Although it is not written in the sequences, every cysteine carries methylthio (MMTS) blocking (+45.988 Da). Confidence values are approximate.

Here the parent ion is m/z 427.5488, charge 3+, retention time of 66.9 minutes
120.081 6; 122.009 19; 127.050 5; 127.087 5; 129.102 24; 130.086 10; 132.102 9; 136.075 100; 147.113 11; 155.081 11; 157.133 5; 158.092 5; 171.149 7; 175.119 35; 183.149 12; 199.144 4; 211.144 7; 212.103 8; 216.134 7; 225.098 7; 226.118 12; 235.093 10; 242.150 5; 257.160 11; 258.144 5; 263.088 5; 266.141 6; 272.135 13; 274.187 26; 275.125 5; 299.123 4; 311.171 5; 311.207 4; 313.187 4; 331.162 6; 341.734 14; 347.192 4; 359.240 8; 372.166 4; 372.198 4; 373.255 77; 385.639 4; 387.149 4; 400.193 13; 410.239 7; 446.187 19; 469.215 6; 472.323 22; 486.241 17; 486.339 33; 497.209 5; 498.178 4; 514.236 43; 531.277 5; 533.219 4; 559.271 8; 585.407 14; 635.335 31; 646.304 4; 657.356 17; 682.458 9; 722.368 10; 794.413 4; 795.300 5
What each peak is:
y1 +R: 175.119
y2 +V: 274.187
y3 +V: 373.255
y4 +I: 486.339
y5 +C: 635.335
y6 +S: 722.368
b2 +SK: 216.134
b3 +D: 331.162
b4 +D: 446.187
b5 +I: 559.271
b6 +S: 646.304
b7 +C: 795.300
y1-NH3: 158.092
y2-NH3: 257.160
a5: 531.277
Top candidate: SKDDISCIVVR, probability 99%
Calculated monoisotopic mass: 1279.6264 Da | Mass error: -1.5 ppm | Matched intensity: 34% | Bonds covered: 9 of 10 | Measured neutral mass: 1279.625 Da
Probably co-isolated: RDQNYPGAIAIHHPNVAEK, charge 5, m/z 426.82; its peaks: y1 147.113, b2 272.135, y3 347.192, b3 400.193, b4 514.236, y6 657.356, y7 794.413

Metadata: The sample derives from Marchantia polymorpha. The peptides result from digestion with trypsin. Instrument used: Orbitrap Exploris 480. Fragmentation used: HCD.